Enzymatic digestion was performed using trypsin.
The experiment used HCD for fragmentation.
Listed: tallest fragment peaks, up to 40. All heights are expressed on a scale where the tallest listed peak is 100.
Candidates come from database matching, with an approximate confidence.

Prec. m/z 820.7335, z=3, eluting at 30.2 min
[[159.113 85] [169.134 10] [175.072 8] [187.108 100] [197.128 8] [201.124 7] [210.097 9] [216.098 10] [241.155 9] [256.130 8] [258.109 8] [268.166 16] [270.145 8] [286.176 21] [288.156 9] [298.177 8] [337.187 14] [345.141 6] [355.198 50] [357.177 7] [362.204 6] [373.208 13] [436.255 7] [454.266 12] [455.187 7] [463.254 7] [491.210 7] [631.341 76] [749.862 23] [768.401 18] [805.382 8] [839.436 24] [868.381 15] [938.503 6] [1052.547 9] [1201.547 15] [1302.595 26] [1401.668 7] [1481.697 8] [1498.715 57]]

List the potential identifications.
SVVSVTSSSQPVTC[Methylthio]NVAHPATNTK
Certainty: firm

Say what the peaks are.
y3 = 362.204, y4 = 463.254, y6 = 631.341, y7 = 768.401, y8 = 839.436, y9 = 938.503, y10 = 1052.547, y11 = 1201.547, y12 = 1302.595, y13 = 1401.668, y14 = 1498.715, y14²⁺ = 749.862, b2 = 187.108, b3 = 286.176, b4 = 373.208, y14-NH3 = 1481.697, y15-NH3²⁺ = 805.382, b3-H2O = 268.166, b4-H2O = 355.198, b5-H2O = 454.266, a2 = 159.113, internal-PV-CO = 169.134, internal-SS = 175.072, internal-PV = 197.128, internal-VT = 201.124, internal-SQ = 216.098, internal-PAT = 270.145, internal-SVT = 288.156, internal-PVT = 298.177

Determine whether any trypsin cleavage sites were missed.
Missed sites: 0.

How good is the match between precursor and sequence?
Since the calculated m/z is 820.7334, the error works out to +0.1 ppm.

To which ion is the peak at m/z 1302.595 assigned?
You are looking at y12 at m/z 1302.595, which corresponds to the last 12 residues (TCNVAHPATNTK), charge 1+.